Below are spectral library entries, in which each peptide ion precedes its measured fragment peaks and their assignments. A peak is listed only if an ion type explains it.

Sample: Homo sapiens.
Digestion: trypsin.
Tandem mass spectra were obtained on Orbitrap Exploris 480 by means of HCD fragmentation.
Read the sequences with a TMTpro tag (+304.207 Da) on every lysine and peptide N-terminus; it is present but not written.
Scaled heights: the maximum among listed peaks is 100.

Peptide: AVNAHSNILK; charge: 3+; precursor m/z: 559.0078
110.071	100 = imm. H
202.082	5 = int(SN)
225.097	4 = int(HS)
305.213	9 = whole tag
315.165	3 = int(SNI)
348.255	3 = a1
376.250	10 = b1
399.232	29 = b5 2+
433.742	16 = b6-H2O 2+
442.748	33 = b6 2+
451.318	44 = y1
475.319	12 = b2
490.764	31 = b7-H2O 2+
491.256	6 = b7-NH3 2+
499.307	4 = y6-H2O 2+
499.769	38 = b7 2+
508.313	4 = y6 2+
553.004	15 = precursor-H2O 3+
556.311	16 = b8 2+
564.402	61 = y2
589.361	39 = b3
612.853	4 = b9 2+
632.403	13 = a4
660.398	80 = b4
677.486	14 = y3
791.529	18 = y4
797.456	5 = b5
878.560	27 = y5
1015.618	3 = y6
Estimated confidence: confident, 99%

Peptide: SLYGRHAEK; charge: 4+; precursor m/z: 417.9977
110.071	24 = imm. H
136.076	100 = imm. Y
214.130	5 = int(GR)
305.214	35 = whole tag
340.196	8 = b6 3+
364.251	16 = a1
377.193	7 = int(YGR)
388.887	5 = y7 3+
392.247	100 = b1
394.734	5 = y4 2+
441.262	35 = b5 2+
451.320	40 = y1
477.335	11 = a2
487.319	8 = b2-H2O
492.289	7 = y6-H2O 2+
501.295	46 = y6 2+
505.331	39 = b2
509.791	24 = b6 2+
545.311	8 = b7 2+
562.352	6 = y2-H2O
573.820	6 = y7-H2O 2+
574.312	5 = y7-NH3 2+
580.363	16 = y2
582.826	61 = y7 2+
639.367	10 = y8 2+
651.401	8 = y3
788.459	5 = y4
881.516	6 = b5
Estimated confidence: confident, 99%

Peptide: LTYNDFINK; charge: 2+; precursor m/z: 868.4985
120.081	9 = imm. F
136.076	7 = imm. Y
305.214	62 = whole tag
390.303	35 = a1
418.298	87 = b1
451.319	59 = y1
519.345	48 = b2
548.335	9 = y2-NH3
565.362	85 = y2
654.413	8 = a3
664.399	6 = b3-H2O
678.446	40 = y3
682.409	24 = b3
796.452	24 = b4
825.513	62 = y4
859.487	45 = precursor-H2O 2+
911.477	100 = b5
940.541	23 = y5
1030.549	11 = a6
1054.584	30 = y6
1058.545	60 = b6
1143.637	8 = a7
1171.630	51 = b7
1217.645	28 = y7
1285.673	34 = b8
1318.694	50 = y8
Estimated confidence: confident, 99%